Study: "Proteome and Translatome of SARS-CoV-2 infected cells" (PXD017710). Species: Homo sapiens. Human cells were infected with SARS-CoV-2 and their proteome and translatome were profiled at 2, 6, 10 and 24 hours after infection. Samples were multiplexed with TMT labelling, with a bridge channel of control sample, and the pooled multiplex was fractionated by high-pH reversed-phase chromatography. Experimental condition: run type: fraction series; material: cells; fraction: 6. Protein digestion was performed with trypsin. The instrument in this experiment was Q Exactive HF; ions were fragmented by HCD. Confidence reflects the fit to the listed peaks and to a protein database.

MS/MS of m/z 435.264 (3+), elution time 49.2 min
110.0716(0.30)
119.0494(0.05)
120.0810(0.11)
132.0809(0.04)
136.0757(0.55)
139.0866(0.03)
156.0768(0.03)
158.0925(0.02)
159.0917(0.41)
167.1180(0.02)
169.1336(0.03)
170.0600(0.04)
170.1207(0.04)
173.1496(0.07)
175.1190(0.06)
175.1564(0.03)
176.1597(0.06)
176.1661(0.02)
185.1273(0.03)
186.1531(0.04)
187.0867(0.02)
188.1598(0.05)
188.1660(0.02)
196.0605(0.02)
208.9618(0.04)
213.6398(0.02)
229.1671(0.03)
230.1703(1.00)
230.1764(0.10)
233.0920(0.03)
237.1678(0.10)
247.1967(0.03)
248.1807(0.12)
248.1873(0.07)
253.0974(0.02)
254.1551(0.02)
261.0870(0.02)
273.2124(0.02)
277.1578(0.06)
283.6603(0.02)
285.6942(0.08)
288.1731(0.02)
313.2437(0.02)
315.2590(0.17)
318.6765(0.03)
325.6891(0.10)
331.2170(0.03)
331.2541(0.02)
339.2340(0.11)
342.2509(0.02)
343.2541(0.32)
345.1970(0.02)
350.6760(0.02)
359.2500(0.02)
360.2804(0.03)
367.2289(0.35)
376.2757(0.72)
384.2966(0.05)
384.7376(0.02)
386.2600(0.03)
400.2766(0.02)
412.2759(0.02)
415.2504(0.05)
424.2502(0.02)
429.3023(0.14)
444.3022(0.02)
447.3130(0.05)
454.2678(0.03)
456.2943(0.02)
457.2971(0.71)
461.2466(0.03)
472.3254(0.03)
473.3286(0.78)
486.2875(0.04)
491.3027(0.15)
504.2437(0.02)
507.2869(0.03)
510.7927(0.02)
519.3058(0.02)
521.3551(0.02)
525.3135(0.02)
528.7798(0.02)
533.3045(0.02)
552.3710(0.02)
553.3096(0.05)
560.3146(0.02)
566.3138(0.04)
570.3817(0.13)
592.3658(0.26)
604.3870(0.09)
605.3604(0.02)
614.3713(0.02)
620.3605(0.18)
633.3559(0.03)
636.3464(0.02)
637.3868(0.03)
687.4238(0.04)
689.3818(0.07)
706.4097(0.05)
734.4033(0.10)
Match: [TMT6plex]-LNYNPPK[TMT6plex]
How sure: very high
Mods: a TMT 6/10/11-plex tag on the N-terminus and a TMT 6/10/11-plex tag on K7; Explained intensity: 57%; Bonds covered: 6 of 6; Protein's organism: Homo sapiens; Neutral mass: 1302.770 Da; Residues whose order the peaks leave open: none
Ions assigned: imm Y at 136.0757, whole tag at 230.1703, y(2) 2+ at 237.1678, y(3) 2+ at 285.6942, a(1) at 315.2590, b(1) at 343.2541, y(1)-NH3 at 359.2500, y(1) at 376.2757, y(5) 2+ at 424.2502, a(2) at 429.3023, b(2) at 457.2971, y(2) at 473.3286, y(3)-H2O at 552.3710, y(3) at 570.3817, a(3) at 592.3658, b(3) at 620.3605, a(4) at 706.4097, b(4) at 734.4033